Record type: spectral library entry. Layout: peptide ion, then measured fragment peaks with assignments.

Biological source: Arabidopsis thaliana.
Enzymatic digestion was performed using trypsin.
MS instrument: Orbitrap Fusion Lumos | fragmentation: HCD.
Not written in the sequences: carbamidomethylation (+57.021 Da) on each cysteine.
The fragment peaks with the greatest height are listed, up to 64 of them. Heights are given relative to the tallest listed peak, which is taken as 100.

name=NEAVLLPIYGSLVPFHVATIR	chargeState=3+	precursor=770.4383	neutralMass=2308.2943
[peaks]
120.081 (I=8) [Imm-F]
129.103 (I=3)
130.065 (I=4)
136.076 (I=12) [Imm-Y]
159.092 (I=5)
171.114 (I=5) [internal AV]
175.120 (I=6) [y1]
183.150 (I=28) [internal LP-CO]
199.072 (I=4)
200.140 (I=6)
211.145 (I=20) [internal LP]
213.160 (I=4) [internal VL]
216.099 (I=12) [a2]
226.083 (I=7) [b2-H2O]
227.066 (I=4) [b2-NH3]
228.135 (I=6)
244.094 (I=50) [b2]
244.166 (I=4)
256.094 (I=3)
284.198 (I=8) [internal AVL]
297.120 (I=4) [b3-H2O]
298.104 (I=6) [b3-NH3]
308.127 (I=4) [internal YGS]
315.131 (I=55) [b3]
324.230 (I=4) [internal LLP]
374.208 (I=7) [internal PIY]
383.194 (I=5)
397.172 (I=4) [b4-NH3]
411.189 (I=4)
414.199 (I=20) [b4]
421.194 (I=6)
428.215 (I=3)
431.232 (I=5) [internal PIYG]
460.289 (I=5) [y4]
470.775 (I=4) [y8²⁺]
471.269 (I=3)
482.260 (I=4)
492.287 (I=3)
500.245 (I=5)
510.258 (I=4) [b5-NH3]
518.264 (I=7) [internal PIYGS]
527.283 (I=8) [b5]
559.359 (I=5) [y5]
603.354 (I=5)
613.336 (I=9)
631.346 (I=9) [internal PIYGSL]
632.363 (I=3)
640.369 (I=3) [b6]
696.417 (I=4) [y6]
728.380 (I=5)
730.414 (I=10) [y13²⁺]
835.478 (I=9) [y15²⁺]
843.490 (I=5) [y7]
892.524 (I=3)
940.539 (I=100) [y8]
1039.608 (I=20) [y9]
1152.694 (I=10) [y10]
1201.655 (I=11)
1239.729 (I=8) [y11]
1241.752 (I=3)
1296.747 (I=24) [y12]
1459.809 (I=23) [y13]
1573.878 (I=4)
1669.945 (I=9) [y15]
Estimated confidence: secure, 99%

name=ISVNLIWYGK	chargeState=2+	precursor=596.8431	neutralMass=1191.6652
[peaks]
110.072 (I=11)
120.081 (I=27)
127.087 (I=5)
129.103 (I=14) [y1-H2O]
130.087 (I=5) [y1-NH3]
136.076 (I=18) [Imm-Y]
143.118 (I=4)
147.113 (I=5) [y1]
155.082 (I=22)
159.114 (I=5)
171.113 (I=25)
173.129 (I=19) [a2]
175.119 (I=22)
183.114 (I=5) [b2-H2O]
183.150 (I=10)
185.093 (I=4)
187.109 (I=5) [y2-NH3]
199.109 (I=16)
200.140 (I=5)
201.124 (I=21) [b2]
204.135 (I=14) [y2]
211.144 (I=4)
214.120 (I=4)
215.140 (I=4)
230.079 (I=9)
238.121 (I=10)
256.130 (I=16)
263.142 (I=5)
282.147 (I=4)
282.182 (I=8) [b3-H2O]
284.125 (I=20)
300.172 (I=5)
341.219 (I=9) [internal NLI]
353.148 (I=5)
357.068 (I=5)
357.176 (I=4)
367.200 (I=26) [y3]
371.158 (I=10)
385.173 (I=10)
405.157 (I=5)
414.236 (I=9) [b4]
422.184 (I=15)
496.661 (I=4)
514.672 (I=5)
527.311 (I=5)
535.264 (I=16)
540.652 (I=10)
546.263 (I=27)
553.279 (I=38) [y4]
566.829 (I=11)
567.323 (I=5)
622.298 (I=76)
666.367 (I=12) [y5]
721.368 (I=29)
779.444 (I=9) [y6]
808.400 (I=68)
893.500 (I=18)
894.490 (I=5)
937.440 (I=24)
992.560 (I=12) [y8]
994.464 (I=100)
1079.588 (I=20) [y9]
1091.523 (I=5)
1154.734 (I=24)
Estimated confidence: secure, 99%